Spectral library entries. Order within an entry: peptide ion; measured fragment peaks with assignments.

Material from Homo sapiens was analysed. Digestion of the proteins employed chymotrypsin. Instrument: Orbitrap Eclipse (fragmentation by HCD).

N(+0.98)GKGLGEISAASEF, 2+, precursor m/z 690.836
120.08 : 0.44 "immonium F"
129.10 : 0.29
136.08 : 0.14
159.08 : 0.13 "int SA"
166.09 : 0.58 "y1"
171.08 : 0.14
173.13 : 0.13 "int IS-CO"
181.56 : 0.18
186.12 : 0.17 "int GK"
189.09 : 0.29 "int SE-CO"
199.07 : 0.19 "int SE-H2O"
201.12 : 0.12 "int IS"
211.01 : 0.10
212.10 : 0.12 "int SAA-H2O"
216.10 : 0.33
217.08 : 0.75 "int SE"
230.11 : 0.15 "int SAA"
231.11 : 0.11
235.12 : 0.11
254.15 : 0.11
263.14 : 0.27
269.12 : 0.14
270.11 : 0.21 "int ASE-H2O"
277.12 : 1.00 "y2-H2O"
283.14 : 0.15 "b3-H2O"
288.12 : 0.10 "int ASE"
300.16 : 0.14 "int LGE"
319.14 : 0.15
358.17 : 0.10 "b4"
364.15 : 0.16 "y3-H2O"
382.16 : 0.19 "y3"
420.22 : 0.44 "b9-H2O 2+"
428.18 : 0.12
429.22 : 0.23 "b9 2+"
455.74 : 0.36 "b10-H2O 2+"
471.26 : 0.28 "b5"
534.77 : 0.12 "b12-H2O 2+"
545.30 : 0.12
598.30 : 0.15
645.29 : 0.12
646.29 : 0.14
657.32 : 0.39 "b7"
713.32 : 0.13
742.41 : 0.12 "a8"
770.41 : 0.43 "b8"
839.43 : 0.35 "b9-H2O"
840.42 : 0.13
857.44 : 0.29 "b9"
878.45 : 0.20
879.43 : 0.40
910.46 : 0.18 "b10-H2O"
928.48 : 0.37 "b10"
929.47 : 0.16
980.48 : 0.12
981.49 : 0.22
984.47 : 0.10
997.50 : 0.10
999.51 : 0.47 "b11"
1068.53 : 0.31 "b12-H2O"
1086.55 : 0.21 "b12"
1094.52 : 0.23
1112.54 : 0.10
1165.56 : 0.18
1215.58 : 0.17 "b13"
Assignment confidence: 0.98